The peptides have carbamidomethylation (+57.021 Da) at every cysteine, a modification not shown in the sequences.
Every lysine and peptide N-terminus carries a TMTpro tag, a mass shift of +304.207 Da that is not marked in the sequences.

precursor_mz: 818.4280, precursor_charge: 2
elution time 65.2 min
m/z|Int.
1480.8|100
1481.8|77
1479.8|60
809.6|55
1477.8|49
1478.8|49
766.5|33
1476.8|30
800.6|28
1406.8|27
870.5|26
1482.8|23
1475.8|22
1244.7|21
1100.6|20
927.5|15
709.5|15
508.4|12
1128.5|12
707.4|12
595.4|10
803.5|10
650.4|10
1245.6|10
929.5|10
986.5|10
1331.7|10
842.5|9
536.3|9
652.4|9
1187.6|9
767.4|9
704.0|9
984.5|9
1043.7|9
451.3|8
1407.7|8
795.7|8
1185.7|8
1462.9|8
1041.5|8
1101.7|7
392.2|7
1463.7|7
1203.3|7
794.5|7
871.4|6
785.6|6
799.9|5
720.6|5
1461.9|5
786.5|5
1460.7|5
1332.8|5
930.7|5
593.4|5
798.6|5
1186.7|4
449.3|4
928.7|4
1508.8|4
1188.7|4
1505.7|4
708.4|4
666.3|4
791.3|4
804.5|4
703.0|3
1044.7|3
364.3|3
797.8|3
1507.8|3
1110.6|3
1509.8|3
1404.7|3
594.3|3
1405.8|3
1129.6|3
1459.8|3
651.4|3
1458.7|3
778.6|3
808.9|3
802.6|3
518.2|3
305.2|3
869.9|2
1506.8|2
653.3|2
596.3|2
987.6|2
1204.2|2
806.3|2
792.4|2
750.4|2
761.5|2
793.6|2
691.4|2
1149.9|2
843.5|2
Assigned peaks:
mz,ion
451.3,y_1 +K
508.4,y_2 +G
595.4,y_3 +S
652.4,y_4 +G
709.5,y_5 +G
766.5,y_6 +G
929.5,y_7 +Y
986.5,y_8 +G
1043.7,y_9 +G
1100.6,y_10 +G
1187.6,y_11 +S
1244.7,y_12 +G
392.2,b_1 +S
449.3,b_2 +G
536.3,b_3 +S
593.4,b_4 +G
650.4,b_5 +G
707.4,b_6 +G
870.5,b_7 +Y
927.5,b_8 +G
984.5,b_9 +G
1041.5,b_10 +G
1128.5,b_11 +S
1185.7,b_12 +G
691.4,y_5-H2O
518.2,b_3-H2O
1110.6,b_11-H2O
364.3,a_1
842.5,a_7
809.6,parent-H2O²⁺
596.3,y_3 13C
651.4,b_5 13C
653.3,y_4 13C
708.4,b_6 13C
767.4,y_6 13C
871.4,b_7 13C
928.7,b_8 13C
930.7,y_7 13C
987.6,y_8 13C
1044.7,y_9 13C
1101.7,y_10 13C
1129.6,b_11 13C
1186.7,b_12 13C
1188.7,y_11 13C
1245.6,y_12 13C
Call: SGSGGGYGGGSGK
Est. probability: 0.99
Modified residues: only the fixed ones; Monoisotopic mass: 1634.8509 Da; Error: -5.8 ppm; Backbone bonds with an ion: 12 of 12; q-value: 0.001; Protein: Keratin, type I cytoskeletal 9 (KRT9, P35527); Protein positions: 607-619; Taxon: Homo sapiens; Peptide ends: one end was not made by the enzyme; Order not fixed by the main ion series: none

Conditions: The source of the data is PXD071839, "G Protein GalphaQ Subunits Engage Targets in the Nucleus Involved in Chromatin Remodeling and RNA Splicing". The sample was obtained from Homo sapiens. The sample: strain: HEK293A; material: cells; extract: streptavidin pulldown of biotinylated proteins; multiplexed conditions: Galphaq(Q209L)-TurboID, Galphaq(wild type)-TurboID, TurboID-CaaX control. Peptides were generated by digestion with trypsin. Run on Orbitrap Fusion, fragmented with CID. Fragment tolerance: 0.5 m/z.